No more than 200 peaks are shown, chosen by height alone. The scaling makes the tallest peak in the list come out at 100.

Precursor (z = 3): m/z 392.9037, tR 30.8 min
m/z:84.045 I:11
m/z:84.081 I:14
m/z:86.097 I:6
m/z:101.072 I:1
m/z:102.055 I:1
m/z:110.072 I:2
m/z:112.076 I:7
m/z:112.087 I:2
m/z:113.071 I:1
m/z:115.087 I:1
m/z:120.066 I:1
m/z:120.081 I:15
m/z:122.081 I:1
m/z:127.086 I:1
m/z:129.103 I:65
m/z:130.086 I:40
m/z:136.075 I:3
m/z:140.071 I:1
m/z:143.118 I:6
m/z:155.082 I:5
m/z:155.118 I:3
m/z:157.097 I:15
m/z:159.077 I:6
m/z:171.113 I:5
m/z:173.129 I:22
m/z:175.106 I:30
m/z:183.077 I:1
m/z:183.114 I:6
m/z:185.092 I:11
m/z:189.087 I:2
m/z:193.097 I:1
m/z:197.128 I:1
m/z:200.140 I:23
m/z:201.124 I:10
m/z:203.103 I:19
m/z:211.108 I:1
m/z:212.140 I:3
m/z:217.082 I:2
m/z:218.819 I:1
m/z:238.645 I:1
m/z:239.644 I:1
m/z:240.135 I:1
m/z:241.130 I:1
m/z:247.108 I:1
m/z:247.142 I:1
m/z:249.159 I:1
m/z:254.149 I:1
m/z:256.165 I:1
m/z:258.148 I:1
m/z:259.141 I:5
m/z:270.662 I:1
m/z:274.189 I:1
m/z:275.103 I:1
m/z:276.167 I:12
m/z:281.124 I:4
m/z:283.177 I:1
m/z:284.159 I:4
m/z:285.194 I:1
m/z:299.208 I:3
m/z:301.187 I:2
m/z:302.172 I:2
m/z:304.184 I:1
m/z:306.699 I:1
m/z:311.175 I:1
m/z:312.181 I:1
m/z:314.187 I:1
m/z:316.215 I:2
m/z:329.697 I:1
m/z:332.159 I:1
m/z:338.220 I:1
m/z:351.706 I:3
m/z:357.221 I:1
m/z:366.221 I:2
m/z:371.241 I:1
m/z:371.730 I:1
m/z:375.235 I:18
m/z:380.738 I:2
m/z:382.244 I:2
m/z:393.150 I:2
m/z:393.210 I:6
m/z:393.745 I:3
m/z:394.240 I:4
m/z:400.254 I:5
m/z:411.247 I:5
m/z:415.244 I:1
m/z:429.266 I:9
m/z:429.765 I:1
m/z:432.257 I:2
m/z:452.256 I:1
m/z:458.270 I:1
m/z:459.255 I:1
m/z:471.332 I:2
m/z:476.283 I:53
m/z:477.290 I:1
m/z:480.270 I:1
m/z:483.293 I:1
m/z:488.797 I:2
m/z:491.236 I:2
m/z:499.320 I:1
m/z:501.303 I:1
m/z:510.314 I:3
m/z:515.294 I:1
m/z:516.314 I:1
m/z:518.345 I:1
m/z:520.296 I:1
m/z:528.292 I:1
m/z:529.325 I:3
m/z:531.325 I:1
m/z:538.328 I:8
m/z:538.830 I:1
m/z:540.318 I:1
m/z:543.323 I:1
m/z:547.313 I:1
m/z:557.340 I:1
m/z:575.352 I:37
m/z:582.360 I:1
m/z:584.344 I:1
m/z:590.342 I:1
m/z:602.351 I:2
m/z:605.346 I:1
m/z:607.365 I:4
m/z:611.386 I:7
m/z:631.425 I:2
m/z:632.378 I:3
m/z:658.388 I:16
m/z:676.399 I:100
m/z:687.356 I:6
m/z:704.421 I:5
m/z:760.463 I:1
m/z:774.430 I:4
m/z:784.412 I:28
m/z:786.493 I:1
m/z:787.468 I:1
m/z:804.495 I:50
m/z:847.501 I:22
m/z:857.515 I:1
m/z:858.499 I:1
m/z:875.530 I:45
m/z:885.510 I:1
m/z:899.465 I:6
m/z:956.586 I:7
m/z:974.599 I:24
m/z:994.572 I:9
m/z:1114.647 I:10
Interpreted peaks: y2 +TR at 276.167 | y3 +V at 375.235 | y4 +T at 476.283 | y4^2 at 238.645 | y5 +V at 575.352 | y6 +T at 676.399 | y7 +K at 804.495 | y8 +A at 875.530 | y9 +V at 974.599 | y10^2 +T at 538.328 | b2 +TT at 203.103 | b3 +V at 302.172 | b5 +AK at 501.303 | b6 +T at 602.351 | y2-NH3 at 259.141 | y3-H2O at 357.221 | y4-H2O at 458.270 | y4-NH3 at 459.255 | y5-H2O at 557.340 | y6-H2O at 658.388 | y6-H2O^2 at 329.697 | y7-NH3 at 787.468 | y8-H2O at 857.515 | y8-NH3 at 858.499 | y8-H2O^2 at 429.266 | y9-H2O at 956.586 | y10-H2O^2 at 529.325 | b2-H2O at 185.092 | b3-H2O at 284.159 | b5-H2O at 483.293 | b6-H2O at 584.344 | a2 at 175.106 | internal VA-CO at 143.118 | internal VA at 171.113 | internal TV-CO at 173.129 | internal TV-H2O at 183.114 | internal AK at 200.140 | internal TV at 201.124 | internal AKT-H2O at 283.177 | internal VAK at 299.208 | internal AKT at 301.187 | internal TVAK at 400.254 | K-NH3 immonium at 84.081 | R-NH3 immonium at 112.087 | y8-H2O^2 M+1 at 429.765 | y4 M+1 at 477.290 | y10^2 M+1 at 538.830
Suggested sequence: TTVAKTVTVTR
Assignment confidence: secure, 99%
Modified residues: none; Chemical formula: C50H93N15O17; Calculated mass: 1175.6874 Da; Error: +1.6 ppm; Share of listed intensity explained: 60%; Cleavages seen: 9 of 10; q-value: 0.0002; Protein match: CCR4-NOT transcription complex subunit 1 (CNOT1, A5YKK6); Position in protein: 1046-1056; Organism: Homo sapiens

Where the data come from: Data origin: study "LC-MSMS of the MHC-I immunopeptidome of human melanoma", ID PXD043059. Sample origin: Homo sapiens. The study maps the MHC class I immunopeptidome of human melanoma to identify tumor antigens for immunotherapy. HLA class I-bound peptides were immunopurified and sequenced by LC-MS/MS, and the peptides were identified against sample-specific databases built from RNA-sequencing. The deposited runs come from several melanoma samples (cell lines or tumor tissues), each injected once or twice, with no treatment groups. Enzyme field: none; sample not digested. MS used: orbitrap.